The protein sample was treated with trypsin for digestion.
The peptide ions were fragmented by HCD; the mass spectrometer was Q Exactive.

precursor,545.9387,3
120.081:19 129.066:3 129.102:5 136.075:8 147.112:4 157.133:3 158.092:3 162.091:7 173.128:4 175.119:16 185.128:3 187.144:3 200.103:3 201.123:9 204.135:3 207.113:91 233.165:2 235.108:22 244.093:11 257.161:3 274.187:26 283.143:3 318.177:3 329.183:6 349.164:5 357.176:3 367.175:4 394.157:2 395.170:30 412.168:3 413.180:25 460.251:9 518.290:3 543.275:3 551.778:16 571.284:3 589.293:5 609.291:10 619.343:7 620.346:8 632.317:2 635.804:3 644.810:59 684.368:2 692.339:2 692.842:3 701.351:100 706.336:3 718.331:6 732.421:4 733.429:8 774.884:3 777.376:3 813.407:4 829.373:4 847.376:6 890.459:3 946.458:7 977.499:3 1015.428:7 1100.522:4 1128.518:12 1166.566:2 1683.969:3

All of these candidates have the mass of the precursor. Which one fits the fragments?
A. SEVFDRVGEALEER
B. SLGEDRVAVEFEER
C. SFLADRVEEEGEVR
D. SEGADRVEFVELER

C fits best. A count of matched b and y ions gives 2 for A, 4 for B, 12 for C and 2 for D.

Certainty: near certain
Peaks accounted for:
ion	m/z
Imm-F	120.081
internal LA-CO	157.133
y(1)-NH3	158.092
y(1)	175.119
internal LA	185.128
a(2)	207.113
b(2)	235.108
y(2)-NH3	257.161
y(2)	274.187
y(4)	460.251
y(9)^2+	551.778
y(5)-H2O	571.284
y(5)	589.293
y(10)^2+	609.291
y(11)-H2O^2+	635.804
y(11)^2+	644.810
y(12)-H2O^2+	692.339
y(12)-NH3^2+	692.842
y(12)^2+	701.351
y(6)	718.331
y(13)^2+	774.884
y(7)-H2O	829.373
y(7)	847.376